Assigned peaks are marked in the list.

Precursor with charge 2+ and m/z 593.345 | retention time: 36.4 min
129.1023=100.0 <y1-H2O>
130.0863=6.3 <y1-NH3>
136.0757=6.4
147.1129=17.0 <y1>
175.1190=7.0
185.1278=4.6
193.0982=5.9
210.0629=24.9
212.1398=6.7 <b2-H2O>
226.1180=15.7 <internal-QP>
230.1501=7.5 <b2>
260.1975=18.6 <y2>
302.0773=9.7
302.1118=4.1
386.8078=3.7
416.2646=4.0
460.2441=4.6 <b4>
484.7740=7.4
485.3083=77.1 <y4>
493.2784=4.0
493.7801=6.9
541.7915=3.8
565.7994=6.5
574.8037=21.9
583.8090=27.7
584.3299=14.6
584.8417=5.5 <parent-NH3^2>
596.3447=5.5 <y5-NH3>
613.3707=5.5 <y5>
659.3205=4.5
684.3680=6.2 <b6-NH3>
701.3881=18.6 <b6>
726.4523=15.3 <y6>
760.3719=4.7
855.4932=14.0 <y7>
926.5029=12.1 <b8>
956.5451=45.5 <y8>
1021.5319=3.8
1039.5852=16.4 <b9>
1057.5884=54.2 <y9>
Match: KTTELQPQLK, very strong, 99%
Formula: C52H92N14O17
Calculated mass: 1184.6765 Da
Matched intensity: 72%
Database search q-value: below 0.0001
From protein: Membrane protein insertase YidC (yidC, A0A3Q8CAT5)
Position in protein: 87-96
Order taken from the database: P7-Q8

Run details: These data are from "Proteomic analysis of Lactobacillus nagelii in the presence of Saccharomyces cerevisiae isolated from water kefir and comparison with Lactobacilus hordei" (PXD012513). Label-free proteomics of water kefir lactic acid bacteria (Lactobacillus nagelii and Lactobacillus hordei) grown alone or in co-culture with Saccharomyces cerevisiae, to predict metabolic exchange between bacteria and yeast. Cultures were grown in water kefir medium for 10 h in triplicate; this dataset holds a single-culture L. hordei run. Sample conditions: organism: Liquorilactobacillus hordei; strain: TMW 1.1822; material: whole culture cells; treatment: none (single culture); time: 10 hour; medium: water kefir medium. The protein sample was treated with trypsin for digestion. The peptide ions were fragmented by HCD; the mass spectrometer was Q Exactive HF.